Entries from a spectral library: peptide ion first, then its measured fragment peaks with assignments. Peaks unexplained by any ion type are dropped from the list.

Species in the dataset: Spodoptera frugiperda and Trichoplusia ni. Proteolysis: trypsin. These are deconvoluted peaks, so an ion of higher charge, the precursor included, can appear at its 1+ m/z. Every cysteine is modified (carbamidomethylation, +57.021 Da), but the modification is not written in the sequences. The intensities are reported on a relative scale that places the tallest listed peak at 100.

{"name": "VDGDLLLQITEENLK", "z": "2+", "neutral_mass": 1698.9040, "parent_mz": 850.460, "x": [129.10, 147.11, 187.11, 199.18, 215.10, 227.18, 242.15, 260.20, 272.12, 286.14, 288.08, 355.23, 360.14, 374.24, 387.15, 399.23, 401.17, 472.24, 486.26, 500.24, 503.28, 613.32, 632.33, 716.35, 733.38, 846.45, 956.50, 957.49, 974.52, 1087.60, 1200.69], "int": [5, 4, 4, 4, 16, 16, 5, 3, 4, 18, 31, 5, 3, 12, 23, 4, 33, 11, 6, 18, 10, 5, 19, 4, 42, 42, 11, 27, 48, 100, 30], "label": ["y1-H2O", "y1", "a2", "internal-LL-CO", "b2", "internal-LL", "internal-LQ", "y2", "b3", "internal-GDL", "internal-DGD", "internal-LLQ", "internal-TEE", "y3", "b4", "internal-GDLL", "internal-DGDL", "a5", "y4-NH3", "b5", "y4", "b6", "y5", "y6-NH3", "y6", "y7", "y8-H2O", "y8-NH3", "y8", "y9", "y10"]}
How sure: confident

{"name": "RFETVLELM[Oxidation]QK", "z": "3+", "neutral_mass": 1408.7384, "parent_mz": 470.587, "x": [129.10, 147.11, 173.13, 201.12, 215.14, 243.13, 257.16, 258.14, 275.17, 304.18, 358.21, 405.23, 422.21, 433.22, 506.27, 534.27, 535.29, 600.34, 605.34, 615.33, 633.34, 646.32, 664.33, 713.42, 718.42, 746.42, 777.42, 875.46], "int": [4, 2, 68, 35, 12, 10, 7, 10, 10, 6, 10, 2, 20, 21, 14, 73, 56, 23, 57, 5, 100, 14, 56, 27, 8, 22, 41, 7], "label": ["y1-H2O", "y1", "internal-TV-CO", "internal-TV", "internal-LE-CO", "internal-LE", "y2-H2O", "y2-NH3", "y2", "b2", "y3-CH4SO", "a3", "y3", "b3", "a4", "b4", "y4", "y5-CH4SO", "a5", "b5-H2O", "b5", "y5-H2O", "y5", "y6-CH4SO", "a6", "b6", "y6", "b7"]}
How sure: confident

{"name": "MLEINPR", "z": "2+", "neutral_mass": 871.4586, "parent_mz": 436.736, "x": [175.12, 215.14, 217.14, 243.13, 245.13, 255.15, 272.17, 369.19, 374.18, 386.22, 499.30, 610.33, 628.34, 723.41, 741.43], "int": [2, 3, 58, 4, 10, 10, 9, 5, 4, 9, 33, 8, 100, 2, 47], "label": ["y1", "internal-LE-CO", "a2", "internal-LE", "b2", "y2-NH3", "y2", "y3-NH3", "b3", "y3", "y4", "y5-H2O", "y5", "y6-H2O", "y6"]}
How sure: confident